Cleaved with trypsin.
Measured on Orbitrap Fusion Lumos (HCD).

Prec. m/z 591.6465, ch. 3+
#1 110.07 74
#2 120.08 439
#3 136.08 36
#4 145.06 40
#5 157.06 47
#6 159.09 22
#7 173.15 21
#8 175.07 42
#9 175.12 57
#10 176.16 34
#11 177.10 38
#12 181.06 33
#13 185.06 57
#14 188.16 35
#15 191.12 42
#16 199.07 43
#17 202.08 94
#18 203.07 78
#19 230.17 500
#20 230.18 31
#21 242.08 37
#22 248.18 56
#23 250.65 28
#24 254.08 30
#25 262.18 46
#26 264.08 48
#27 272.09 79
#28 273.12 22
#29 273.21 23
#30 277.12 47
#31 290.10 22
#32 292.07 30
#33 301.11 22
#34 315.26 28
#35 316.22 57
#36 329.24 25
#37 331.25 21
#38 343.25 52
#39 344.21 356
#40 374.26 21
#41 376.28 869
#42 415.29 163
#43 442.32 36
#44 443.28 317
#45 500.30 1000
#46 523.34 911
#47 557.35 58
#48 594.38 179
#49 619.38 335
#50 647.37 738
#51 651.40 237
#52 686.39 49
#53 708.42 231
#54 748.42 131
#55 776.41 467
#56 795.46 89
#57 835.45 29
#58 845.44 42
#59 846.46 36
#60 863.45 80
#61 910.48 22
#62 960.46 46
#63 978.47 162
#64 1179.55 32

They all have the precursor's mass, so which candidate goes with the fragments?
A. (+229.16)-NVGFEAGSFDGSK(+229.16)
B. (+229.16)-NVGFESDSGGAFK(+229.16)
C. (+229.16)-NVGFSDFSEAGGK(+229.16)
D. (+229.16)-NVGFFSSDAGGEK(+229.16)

B, namely (+229.16)-NVGFESDSGGAFK(+229.16). Matches among the b and y ions: 6 for A, 16 for B, 5 for C and 5 for D.

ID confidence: 0.99
Assignments: 500.30 b3, 523.34 y2, 376.28 y1, 647.37 b4, 230.17 cleaved tag, 776.41 b5, 120.08 imm(F), 344.21 b1, 619.38 a4, 443.28 b2, 651.40 y4, 708.42 y5, 594.38 y3, 415.29 a2, 978.47 b7, 748.42 a5, 202.08 SGG internal, 795.46 y6, 863.45 b6, 272.09 SDS-H2O internal, 203.07 SD internal, 185.06 SD-H2O internal, 316.22 a1, 277.12 FE internal, 262.18 y2^2, 960.46 b7-H2O, 175.07 SD-CO internal, 845.44 b6-H2O, 145.06 SG internal, 1179.55 b10, 835.45 a6, 290.10 SDS internal, 273.12 SGGA internal, 910.48 y7